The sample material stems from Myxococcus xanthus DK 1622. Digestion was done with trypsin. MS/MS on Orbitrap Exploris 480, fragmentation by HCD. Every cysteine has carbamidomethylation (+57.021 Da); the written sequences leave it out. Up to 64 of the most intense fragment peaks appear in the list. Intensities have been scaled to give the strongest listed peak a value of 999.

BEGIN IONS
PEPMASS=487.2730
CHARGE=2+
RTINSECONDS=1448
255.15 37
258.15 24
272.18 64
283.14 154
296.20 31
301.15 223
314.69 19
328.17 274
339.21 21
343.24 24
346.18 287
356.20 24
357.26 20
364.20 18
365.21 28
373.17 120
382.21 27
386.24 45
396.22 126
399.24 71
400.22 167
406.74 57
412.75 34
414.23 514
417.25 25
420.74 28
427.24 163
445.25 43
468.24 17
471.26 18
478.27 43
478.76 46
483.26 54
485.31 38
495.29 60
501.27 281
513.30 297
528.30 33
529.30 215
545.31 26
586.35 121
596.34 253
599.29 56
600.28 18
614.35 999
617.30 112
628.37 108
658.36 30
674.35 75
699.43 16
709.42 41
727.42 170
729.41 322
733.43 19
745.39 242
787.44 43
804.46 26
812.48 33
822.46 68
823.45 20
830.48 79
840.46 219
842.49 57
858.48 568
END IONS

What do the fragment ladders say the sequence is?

The precursor is at m/z 487.2730, its charge is 2+, and its neutral mass is 972.531 Da.

y series, read from the C-terminus, starting from water plus a proton (19.018):
y? 529.30: +510.28 = residues not identified by this step
y? 628.37: +99.07 = V
y? 729.41: +101.04 = T
y? 842.49: +113.08 = L/I
From the final y ion to the whole peptide (MH+): 131.05 = M

b series (read from the N-terminus; start 1.007, a proton):
b? 346.18: +345.17 = residues not identified by this step
b? 445.25: +99.07 = V
b? 617.30: +172.05 = a gap that fits D + G (order open)
b? 745.39: +128.09 = K
b? 858.48: +113.09 = L/I
What remains between the final b ion and the whole peptide (MH+, less water)? 97.05 = P

These singly charged ions give only part of the sequence: MLTV(172.05 Da)KLP. Each L may be isoleucine.

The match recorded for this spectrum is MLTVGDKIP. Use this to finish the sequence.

172.05 = GD (calculated 172.048)
Peptide mass: 972.531 Da (calculated).

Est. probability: 0.99
Peak identities: 258.15 int. TVG; 301.15 int. GDK; 314.69 y_6++; 328.17 b_3-H2O; 346.18 b_3; 356.20 y_7-H2O++; 364.20 b_7-H2O++; 365.21 y_7++; 373.17 int. TVGD; 400.22 int. VGDK; 412.75 y_8-H2O++; 414.23 int. GDKI; 420.74 b_8-H2O++; 427.24 b_4-H2O; 445.25 b_4; 478.27 parent-H2O++; 478.76 parent-NH3++; 529.30 y_5; 599.29 b_6-H2O; 617.30 b_6; 628.37 y_6; 729.41 y_7; 745.39 b_7; 830.48 a_8; 840.46 b_8-H2O; 842.49 y_8; 858.48 b_8